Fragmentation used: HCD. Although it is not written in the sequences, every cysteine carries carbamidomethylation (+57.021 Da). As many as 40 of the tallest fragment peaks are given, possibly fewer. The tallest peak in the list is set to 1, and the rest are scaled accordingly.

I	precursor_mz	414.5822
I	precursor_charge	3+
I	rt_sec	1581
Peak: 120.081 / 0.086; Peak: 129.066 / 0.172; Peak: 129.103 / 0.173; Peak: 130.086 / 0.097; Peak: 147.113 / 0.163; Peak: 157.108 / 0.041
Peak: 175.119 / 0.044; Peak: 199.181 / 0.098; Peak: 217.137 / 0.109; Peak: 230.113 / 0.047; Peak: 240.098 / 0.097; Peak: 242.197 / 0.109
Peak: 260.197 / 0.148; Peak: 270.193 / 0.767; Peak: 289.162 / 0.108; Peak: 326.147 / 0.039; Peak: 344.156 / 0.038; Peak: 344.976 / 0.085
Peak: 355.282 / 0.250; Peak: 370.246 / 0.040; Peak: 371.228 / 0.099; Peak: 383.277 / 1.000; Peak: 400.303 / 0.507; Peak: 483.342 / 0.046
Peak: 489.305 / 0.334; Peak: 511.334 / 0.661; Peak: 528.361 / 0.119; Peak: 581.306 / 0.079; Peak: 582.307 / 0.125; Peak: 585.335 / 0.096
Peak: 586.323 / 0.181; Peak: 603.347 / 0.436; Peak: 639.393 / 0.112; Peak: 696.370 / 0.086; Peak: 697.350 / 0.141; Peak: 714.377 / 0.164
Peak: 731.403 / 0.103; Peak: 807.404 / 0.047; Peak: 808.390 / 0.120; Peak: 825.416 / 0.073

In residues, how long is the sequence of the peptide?
Number of residues: 10.

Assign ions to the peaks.
  129.103 y1-H2O
  130.086 y1-NH3
  147.113 y1
  230.113 internal TQ
  242.197 a2
  260.197 y2
  270.193 b2
  326.147 internal QNT-H2O
  344.156 internal QNT
  355.282 a3
  370.246 y3-H2O
  371.228 y3-NH3
  383.277 b3
  483.342 a4
  489.305 y4
  511.334 b4
  585.335 y5-H2O
  586.323 y5-NH3
  603.347 y5
  639.393 b5
  714.377 y6-NH3
  731.403 y6

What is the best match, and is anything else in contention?
1. RLLQQNTQLK (99%)

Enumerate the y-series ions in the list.
y1, y2, y4, y5 and y6.

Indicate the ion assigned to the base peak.
The peak at m/z 383.277 is assigned to b3, which represents the first 3 residues (RLL), charge 1+.